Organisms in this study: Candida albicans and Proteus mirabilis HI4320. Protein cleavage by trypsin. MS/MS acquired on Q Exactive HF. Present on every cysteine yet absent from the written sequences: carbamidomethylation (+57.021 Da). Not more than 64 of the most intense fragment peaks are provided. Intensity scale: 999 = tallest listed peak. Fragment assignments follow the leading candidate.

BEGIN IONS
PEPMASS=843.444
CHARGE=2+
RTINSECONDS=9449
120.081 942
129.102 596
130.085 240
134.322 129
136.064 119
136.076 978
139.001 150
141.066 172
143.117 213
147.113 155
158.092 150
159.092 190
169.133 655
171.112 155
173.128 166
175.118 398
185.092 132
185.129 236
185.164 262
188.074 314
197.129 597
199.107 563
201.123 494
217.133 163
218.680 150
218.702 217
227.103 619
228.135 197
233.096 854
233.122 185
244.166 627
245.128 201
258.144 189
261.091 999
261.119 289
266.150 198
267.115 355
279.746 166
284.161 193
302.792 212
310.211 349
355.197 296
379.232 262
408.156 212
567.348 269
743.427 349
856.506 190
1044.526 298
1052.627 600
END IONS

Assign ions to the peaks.
147.113 = y1 +K, 244.166 = y2 +P, 743.427 = y7, 856.506 = y8 +I, 1052.627 = y10 +PV, 261.091 = b2 +ME, 408.156 = b3 +F, 129.102 = y1-H2O, 130.085 = y1-NH3, 355.197 = y3-H2O, 233.096 = a2, 258.144 = int SVA, 310.211 = int PVI, 567.348 = int PVISVA, 120.081 = imm(F)

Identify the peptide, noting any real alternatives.
MEFPEPVISVAIEPK (0.99)

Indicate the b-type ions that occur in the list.
b2 and b3.

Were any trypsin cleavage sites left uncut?
None were missed.

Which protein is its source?
Elongation factor G (fusA, B4EYV7, Proteus mirabilis), residues 409 to 423.